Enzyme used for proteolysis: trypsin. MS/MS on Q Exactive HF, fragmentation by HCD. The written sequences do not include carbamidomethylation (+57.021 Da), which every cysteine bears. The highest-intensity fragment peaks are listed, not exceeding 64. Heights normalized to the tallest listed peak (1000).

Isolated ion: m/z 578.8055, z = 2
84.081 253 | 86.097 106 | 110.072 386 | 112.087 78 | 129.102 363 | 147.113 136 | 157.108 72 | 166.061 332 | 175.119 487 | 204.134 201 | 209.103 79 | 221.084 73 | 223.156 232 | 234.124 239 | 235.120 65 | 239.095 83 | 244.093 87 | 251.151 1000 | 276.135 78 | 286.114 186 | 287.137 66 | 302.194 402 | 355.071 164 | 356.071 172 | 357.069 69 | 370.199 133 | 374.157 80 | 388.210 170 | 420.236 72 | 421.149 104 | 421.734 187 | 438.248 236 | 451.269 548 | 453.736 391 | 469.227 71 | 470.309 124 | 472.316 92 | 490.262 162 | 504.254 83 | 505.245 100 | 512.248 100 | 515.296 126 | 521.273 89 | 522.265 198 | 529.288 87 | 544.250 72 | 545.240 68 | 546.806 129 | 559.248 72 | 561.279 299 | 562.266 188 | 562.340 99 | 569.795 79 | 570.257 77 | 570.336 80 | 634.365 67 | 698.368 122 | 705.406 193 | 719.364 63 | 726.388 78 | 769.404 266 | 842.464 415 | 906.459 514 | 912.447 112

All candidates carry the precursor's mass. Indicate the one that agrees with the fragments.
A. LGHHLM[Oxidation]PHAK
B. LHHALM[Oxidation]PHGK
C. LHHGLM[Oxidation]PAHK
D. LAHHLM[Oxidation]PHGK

Answer: B, LHHALM[Oxidation]PHGK. Match counts for b and y ions: 2 for A, 11 for B, 7 for C and 6 for D.

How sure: 0.99
Peak assignments: 251.151 is b2 | 906.459 is y8 | 842.464 is y8-CH4SO | 453.736 is y8(2+) | 110.072 is Imm-H | 129.102 is y1-H2O | 769.404 is y7 | 84.081 is Imm-K-NH3 | 438.248 is y4 | 223.156 is a2 | 204.134 is y2 | 522.265 is y9(2+) | 705.406 is y7-CH4SO | 421.734 is y8-CH4SO(2+) | 388.210 is b3 | 490.262 is y9-CH4SO(2+) | 147.113 is y1 | 370.199 is b3-H2O | 546.806 is precursor-CH4SO(2+) | 698.368 is y6 | 86.097 is Imm-L/I | 420.236 is y4-H2O | 469.227 is int. HALM[Oxidation] | 634.365 is y6-CH4SO | 719.364 is b6